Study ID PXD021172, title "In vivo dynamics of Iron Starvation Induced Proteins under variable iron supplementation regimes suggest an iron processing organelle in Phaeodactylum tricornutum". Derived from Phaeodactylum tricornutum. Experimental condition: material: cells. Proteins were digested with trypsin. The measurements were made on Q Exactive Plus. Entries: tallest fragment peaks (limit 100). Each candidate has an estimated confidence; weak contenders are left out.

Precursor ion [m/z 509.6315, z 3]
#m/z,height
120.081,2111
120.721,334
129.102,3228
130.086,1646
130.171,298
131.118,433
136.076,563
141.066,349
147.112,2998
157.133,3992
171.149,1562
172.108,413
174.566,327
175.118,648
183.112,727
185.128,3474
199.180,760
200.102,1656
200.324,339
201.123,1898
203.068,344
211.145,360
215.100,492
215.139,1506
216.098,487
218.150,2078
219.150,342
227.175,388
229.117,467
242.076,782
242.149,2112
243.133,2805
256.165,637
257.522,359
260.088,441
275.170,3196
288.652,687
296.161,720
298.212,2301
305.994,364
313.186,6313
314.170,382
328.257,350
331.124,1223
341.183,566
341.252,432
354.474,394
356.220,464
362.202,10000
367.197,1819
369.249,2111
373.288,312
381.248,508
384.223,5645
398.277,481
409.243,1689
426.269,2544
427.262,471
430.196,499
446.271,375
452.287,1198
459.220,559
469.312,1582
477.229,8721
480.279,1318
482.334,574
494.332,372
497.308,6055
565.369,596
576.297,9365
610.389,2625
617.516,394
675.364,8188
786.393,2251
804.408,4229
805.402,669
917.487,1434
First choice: LAIQALLEVVDSGAK
Confidence in the match: 99%
Could also be: n/a
Mods: none
Molecular formula: C68H119N17O22
Theoretical neutral mass: 1525.8716 Da
Share of listed intensity explained: 83%
Backbone bonds with an ion: 13 of 14
Protein: Proteasome subunit alpha type (PHATRDRAFT_19004, B7FU90)
Position in protein: 193-207
Measured neutral mass: 1525.873 Da
Fragment matches:
y1-18: 129.102
y1-17: 130.086
y1: 147.112
a2: 157.133
int. QA-28: 172.108
b2: 185.128
int. LL-28: 199.180
int. QA: 200.102
y2-17: 201.123
int. VD: 215.100
int. LE-28: 215.139
int. SGA: 216.098
y2: 218.150
int. LL: 227.175
int. EV: 229.117
int. DSG-18: 242.076
int. IQ: 242.149
int. LE: 243.133
int. DSG: 260.088
y3: 275.170
y6^2: 288.652
b3: 298.212
int. AIQ: 313.186
int. VVD: 314.170
int. DSGA: 331.124
y4: 362.202
int. AIQA: 384.223
a4: 398.277
b4-17: 409.243
b4: 426.269
y5-18: 459.220
a5: 469.312
y5: 477.229
b5-17: 480.279
b5: 497.308
y6: 576.297
b6: 610.389
y7: 675.364
y8-18: 786.393
y8: 804.408
y9: 917.487